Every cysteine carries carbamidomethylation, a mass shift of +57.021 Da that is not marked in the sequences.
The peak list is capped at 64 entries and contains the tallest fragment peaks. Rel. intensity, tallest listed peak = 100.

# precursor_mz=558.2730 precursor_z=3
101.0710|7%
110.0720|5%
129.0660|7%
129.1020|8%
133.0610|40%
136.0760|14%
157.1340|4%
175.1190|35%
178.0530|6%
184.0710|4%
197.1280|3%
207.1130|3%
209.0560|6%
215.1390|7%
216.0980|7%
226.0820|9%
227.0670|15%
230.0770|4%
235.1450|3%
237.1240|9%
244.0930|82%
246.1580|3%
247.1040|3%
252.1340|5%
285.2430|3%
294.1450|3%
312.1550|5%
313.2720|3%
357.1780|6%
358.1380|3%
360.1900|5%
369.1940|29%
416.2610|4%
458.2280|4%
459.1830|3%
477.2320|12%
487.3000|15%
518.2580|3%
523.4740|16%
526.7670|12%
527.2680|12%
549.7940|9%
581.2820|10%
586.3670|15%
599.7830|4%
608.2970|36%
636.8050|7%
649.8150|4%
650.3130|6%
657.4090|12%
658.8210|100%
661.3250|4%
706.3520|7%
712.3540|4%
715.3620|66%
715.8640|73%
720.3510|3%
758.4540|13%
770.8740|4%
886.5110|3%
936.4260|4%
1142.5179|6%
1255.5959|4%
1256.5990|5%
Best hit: DQITYVTDRPGHDR
How sure: high, 99%
PTMs: none | Monoisotopic mass: 1671.7965 Da | Precursor error: +0.4 ppm | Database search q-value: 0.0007 | Order not shown by the fragments: D1-Q2, T7-D8, P10-D13
Marked peaks: 175.1190 y1 | 581.2820 y5 | 369.1940 y6++ | 477.2320 y8++ | 526.7670 y9++ | 608.2970 y10++ | 658.8210 y11++ | 715.3620 y12++ | 244.0930 b2 | 357.1780 b3 | 458.2280 b4 | 720.3510 b6 | 936.4260 b8 | 360.1900 y6-H2O++ | 518.2580 y9-NH3++ | 599.7830 y10-NH3++ | 649.8150 y11-H2O++ | 650.3130 y11-NH3++ | 706.3520 y12-H2O++ | 770.8740 y13-NH3++ | 226.0820 b2-H2O | 227.0670 b2-NH3 | 216.0980 a2 | 197.1280 int. IT-H2O | 215.1390 int. IT | 101.0710 imm. Q | 110.0720 imm. H | 136.0760 imm. Y | 527.2680 y9++ iso1 | 715.8640 y12++ iso1

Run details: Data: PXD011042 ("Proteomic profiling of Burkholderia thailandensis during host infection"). The study's record names Homo sapiens and Burkholderia thailandensis. Sample details: extract: total lysate (input); fraction: gel band 9. Enzyme: trypsin. Instrument for these spectra: Q Exactive.